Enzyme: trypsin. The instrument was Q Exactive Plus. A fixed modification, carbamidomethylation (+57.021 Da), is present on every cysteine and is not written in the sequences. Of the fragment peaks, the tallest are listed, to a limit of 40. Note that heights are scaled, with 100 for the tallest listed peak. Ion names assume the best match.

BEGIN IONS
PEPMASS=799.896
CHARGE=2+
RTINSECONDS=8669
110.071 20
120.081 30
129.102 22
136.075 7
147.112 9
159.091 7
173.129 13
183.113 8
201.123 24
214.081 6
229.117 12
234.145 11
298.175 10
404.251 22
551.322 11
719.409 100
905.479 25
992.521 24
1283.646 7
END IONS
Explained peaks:
y_1	147.112
y_2	234.145
y_4	404.251
y_5	551.322
y_7	719.409
y_8	905.479
y_9	992.521
y_12	1283.646
b_2	229.117
y_1-H2O	129.102
a_2	201.123
imm(F)	120.081
imm(W)	159.091
Matches:
1. LDSGSFSWPAFGISK, probability 99%
Chemical formula: C75H107N17O22; Monoisotopic mass: 1597.7777 Da; Intensity explained: 83%; Bonds covered: 9 of 14; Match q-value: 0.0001; Precursor neutral mass: 1597.777 Da